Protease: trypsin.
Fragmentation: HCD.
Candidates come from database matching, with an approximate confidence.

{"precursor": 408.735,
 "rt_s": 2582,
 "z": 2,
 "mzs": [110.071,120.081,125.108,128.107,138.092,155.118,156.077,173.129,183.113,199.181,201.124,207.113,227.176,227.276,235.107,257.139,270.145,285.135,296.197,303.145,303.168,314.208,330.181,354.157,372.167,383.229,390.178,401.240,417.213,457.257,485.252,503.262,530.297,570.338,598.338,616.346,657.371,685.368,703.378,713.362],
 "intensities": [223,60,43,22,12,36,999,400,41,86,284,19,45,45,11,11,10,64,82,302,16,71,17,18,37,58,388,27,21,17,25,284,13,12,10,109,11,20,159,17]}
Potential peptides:
  LSILSFH, 0.95
  LSIISFH, 0.05
I/L variants: identical fragment masses.
Calculated monoisotopic mass: 815.4541 Da | Matched intensity: 91% | Bonds covered: 6 of 6 | Observed mass: 815.455 Da | Residues the ladder does not order: none
Peaks accounted for under the best match:
110.071 imm. H
120.081 imm. F
156.077 y_1
173.129 a_2
183.113 b_2-H2O
199.181 internal IL-CO
201.124 b_2
207.113 internal SF-CO
227.176 internal IL
235.107 internal SF
285.135 y_2-H2O
296.197 b_3-H2O
303.145 y_2
314.208 b_3
372.167 y_3-H2O
390.178 y_3
401.240 internal SILS
485.252 y_4-H2O
503.262 y_4
598.338 y_5-H2O
616.346 y_5
685.368 y_6-H2O
703.378 y_6